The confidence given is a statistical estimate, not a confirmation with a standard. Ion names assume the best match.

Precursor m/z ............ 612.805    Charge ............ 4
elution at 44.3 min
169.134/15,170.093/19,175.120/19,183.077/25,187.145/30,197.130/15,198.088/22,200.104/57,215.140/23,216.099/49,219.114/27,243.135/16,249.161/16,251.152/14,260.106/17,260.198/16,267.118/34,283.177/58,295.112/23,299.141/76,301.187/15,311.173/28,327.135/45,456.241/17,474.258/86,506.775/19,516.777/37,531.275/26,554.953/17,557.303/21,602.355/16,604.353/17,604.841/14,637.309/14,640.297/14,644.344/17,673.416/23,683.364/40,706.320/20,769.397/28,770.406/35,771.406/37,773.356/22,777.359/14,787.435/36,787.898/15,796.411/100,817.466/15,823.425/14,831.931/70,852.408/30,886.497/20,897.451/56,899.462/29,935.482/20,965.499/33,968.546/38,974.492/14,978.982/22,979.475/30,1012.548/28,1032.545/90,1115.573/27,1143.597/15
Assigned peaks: 474.26 y4; 602.36 y5 +K; 787.44 y7 +NA; 886.50 y8 +V; 1115.57 y10 +ND; 683.36 y12++ +HL; 796.41 y14++ +PE; 531.28 y14+++; 831.93 y15++ +A; 554.95 y15+++; 897.45 y16++ +M; 978.98 y17++ +Y; 216.10 b3 +GGT; 770.41 y7-NH3; 787.90 y14-NH3++; 198.09 b3-H2O; 311.17 b4-H2O; 706.32 int. PEHLND; 979.48 y17++ isotope
Possible sequences:
1) GGTLYYMAPEHLNDVNAKPTEK - 0.99
Modified residues: none
Formula: C108H166N28O35S
Calculated monoisotopic mass: 2447.1791 Da
Backbone bonds with an ion: 11 of 21
Protein: Receptor-interacting serine/threonine-protein kinase 1 (RIPK1, Q13546)
Organism: Homo sapiens
Neutral mass: 2447.191 Da
Peptide ends: one end was not made by the enzyme
Residues whose order the peaks leave open: G1-T3, L4-Y5, P9-E10, H11-L12, N13-D14, N16-A17, P19-K22

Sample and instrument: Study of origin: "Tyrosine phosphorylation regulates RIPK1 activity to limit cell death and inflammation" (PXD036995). The sample derives from Homo sapiens. Conditions of this sample: strain: HEK293T; material: cells; genotype: overexpression of Flag-tagged human RIPK1; treatment: anti-Flag pull-down of Flag-RIPK1; extract: anti-Flag immunoprecipitate, in-gel tryptic digest. Protein digestion was performed with trypsin. Instrument = Orbitrap Fusion; fragmentation = HCD.